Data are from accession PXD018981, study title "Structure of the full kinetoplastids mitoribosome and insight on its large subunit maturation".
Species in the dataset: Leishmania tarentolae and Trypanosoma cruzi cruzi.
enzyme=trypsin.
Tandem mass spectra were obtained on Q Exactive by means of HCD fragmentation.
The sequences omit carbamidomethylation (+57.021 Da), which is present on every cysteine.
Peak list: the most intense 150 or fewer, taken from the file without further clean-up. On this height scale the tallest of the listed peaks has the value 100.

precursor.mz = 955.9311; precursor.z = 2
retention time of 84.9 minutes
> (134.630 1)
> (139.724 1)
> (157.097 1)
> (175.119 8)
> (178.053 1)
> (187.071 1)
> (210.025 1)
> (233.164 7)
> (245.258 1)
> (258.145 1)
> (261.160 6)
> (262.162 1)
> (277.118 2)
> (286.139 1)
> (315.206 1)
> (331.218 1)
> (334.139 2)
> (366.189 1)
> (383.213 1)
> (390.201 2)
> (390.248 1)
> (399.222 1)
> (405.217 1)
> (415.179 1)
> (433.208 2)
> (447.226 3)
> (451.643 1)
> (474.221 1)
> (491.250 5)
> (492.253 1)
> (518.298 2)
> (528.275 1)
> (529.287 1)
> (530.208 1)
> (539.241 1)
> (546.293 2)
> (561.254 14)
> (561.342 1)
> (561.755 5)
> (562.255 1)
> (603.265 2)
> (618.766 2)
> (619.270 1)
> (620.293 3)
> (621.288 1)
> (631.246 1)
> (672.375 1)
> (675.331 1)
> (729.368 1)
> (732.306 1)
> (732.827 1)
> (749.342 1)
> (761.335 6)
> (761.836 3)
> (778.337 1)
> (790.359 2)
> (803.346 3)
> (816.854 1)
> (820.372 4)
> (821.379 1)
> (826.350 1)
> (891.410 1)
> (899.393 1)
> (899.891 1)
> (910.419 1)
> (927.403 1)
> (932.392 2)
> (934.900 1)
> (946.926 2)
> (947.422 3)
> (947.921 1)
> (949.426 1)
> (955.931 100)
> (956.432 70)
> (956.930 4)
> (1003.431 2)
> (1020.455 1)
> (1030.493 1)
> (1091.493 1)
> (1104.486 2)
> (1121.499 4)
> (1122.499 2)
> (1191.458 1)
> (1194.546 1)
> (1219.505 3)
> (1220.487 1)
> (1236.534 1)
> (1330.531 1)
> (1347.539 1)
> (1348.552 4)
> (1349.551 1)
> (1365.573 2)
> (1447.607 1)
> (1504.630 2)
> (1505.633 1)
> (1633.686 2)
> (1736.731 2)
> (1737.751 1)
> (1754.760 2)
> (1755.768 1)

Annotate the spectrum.
y_1 175.12
y_2 331.22
y_3 491.25
y_4 620.29
y_5 749.34
y_6 820.37
y_7 949.43
y_8 1020.46
y_9 1121.50
y_9^2 561.25
y_10 1236.53
y_10^2 618.77
y_11 1365.57
y_12^2 732.83
y_13^2 761.34
y_15^2 899.39
b_2 261.16
b_3 390.20
b_4 447.23
b_5 546.29
b_6 675.33
b_7 790.36
b_8 891.41
b_10 1091.49
b_15 1736.73
y_3-17 474.22
y_4-17 603.27
y_5-17 732.31
y_6-17 803.35
y_7-17 932.39
y_8-17 1003.43
y_9-17 1104.49
y_10-17 1219.51
y_11-17 1348.55
y_12-17 1447.61
y_13-17 1504.63
y_14-17 1633.69
y_14-18^2 816.85
b_5-18 528.28
a_2 233.16
a_5 518.30
parent-18^2 946.93
parent-17^2 947.42
parent^2 955.93
internal GV 157.10
internal EG 187.07
internal FE 277.12
internal EGV 286.14
internal FEG 334.14
internal EGVE 415.18
internal FEGV 433.21
b_2+i 262.16
y_3+i 492.25
y_9^2+i 561.76
y_9^2+2i 562.26
y_10^2+i 619.27
y_13^2+i 761.84
y_6+i 821.38
y_15^2+i 899.89
parent-17^2+i 947.92
parent^2+i 956.43
parent^2+2i 956.93
y_9+i 1122.50
y_11-17+i 1349.55
y_13-17+i 1505.63

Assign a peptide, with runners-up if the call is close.
IFEGVEDTAEAEECRR [0.99]

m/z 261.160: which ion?
Identity of m/z 261.160: b_2 - the first 2 residues (IF), charge 1+.

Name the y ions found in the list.
y1, y2, y3, y4, y5, y6, y7, y8, y9, y10, y11, y12, y13 and y15.